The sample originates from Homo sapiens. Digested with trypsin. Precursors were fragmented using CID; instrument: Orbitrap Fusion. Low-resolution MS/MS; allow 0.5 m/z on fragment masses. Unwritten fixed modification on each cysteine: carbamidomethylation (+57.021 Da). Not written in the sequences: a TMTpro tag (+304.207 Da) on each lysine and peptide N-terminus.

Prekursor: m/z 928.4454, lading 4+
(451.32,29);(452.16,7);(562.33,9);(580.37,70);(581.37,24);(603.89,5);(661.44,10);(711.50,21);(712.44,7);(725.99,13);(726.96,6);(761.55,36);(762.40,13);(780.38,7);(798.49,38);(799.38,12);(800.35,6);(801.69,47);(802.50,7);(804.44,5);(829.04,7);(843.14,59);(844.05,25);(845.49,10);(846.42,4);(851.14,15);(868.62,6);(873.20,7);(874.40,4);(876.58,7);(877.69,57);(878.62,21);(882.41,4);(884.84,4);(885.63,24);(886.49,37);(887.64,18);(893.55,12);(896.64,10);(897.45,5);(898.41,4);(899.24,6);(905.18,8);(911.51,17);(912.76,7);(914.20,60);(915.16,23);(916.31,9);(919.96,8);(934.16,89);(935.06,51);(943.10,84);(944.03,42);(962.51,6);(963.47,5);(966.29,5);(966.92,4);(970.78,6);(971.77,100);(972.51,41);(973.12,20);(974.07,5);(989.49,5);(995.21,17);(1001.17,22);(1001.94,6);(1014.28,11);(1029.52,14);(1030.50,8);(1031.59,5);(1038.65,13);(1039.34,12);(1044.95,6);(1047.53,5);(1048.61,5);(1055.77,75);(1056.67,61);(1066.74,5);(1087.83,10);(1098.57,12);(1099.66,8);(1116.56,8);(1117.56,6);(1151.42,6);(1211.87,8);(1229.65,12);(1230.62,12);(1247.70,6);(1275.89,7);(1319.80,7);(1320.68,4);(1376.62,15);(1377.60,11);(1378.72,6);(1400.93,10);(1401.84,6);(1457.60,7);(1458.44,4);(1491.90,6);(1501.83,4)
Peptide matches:
#1 NSMHVDM(ox)ADEAYSIGPAPSQQSYLSMEK	55%
#2 NSM(ox)HVDMADEAYSIGPAPSQQSYLSMEK	45%
The peaks do not settle the modification site.
Protein: Methylcrotonoyl-CoA carboxylase subunit alpha, mitochondrial (MCCC1, Q96RQ3)
Ions assigned, assuming the first: 451.32 is y1+ | 452.16 is y1+ isotope | 562.33 is y2-H2O+ | 580.37 is y2+ | 581.37 is y2+ isotope | 661.44 is b9++ | 711.50 is y3+ | 712.44 is y3+ isotope | 725.99 is b10++ | 761.55 is b11++ | 780.38 is y4-H2O+ | 798.49 is y4+ | 799.38 is y4+ isotope | 801.69 is y11++ | 843.14 is b12++ | 845.49 is a5+ | 885.63 is y13++ | 886.49 is b13++ | 893.55 is y5-H2O+ | 905.18 is y14-H2O++ | 911.51 is y5+ | 914.20 is y14++ | 934.16 is b14-H2O++ | 943.10 is b14++ | 970.78 is y15++ | 971.77 is b15++ | 1014.28 is y16++ | 1055.77 is b17++ | 1098.57 is y27+++ | 1400.93 is b23++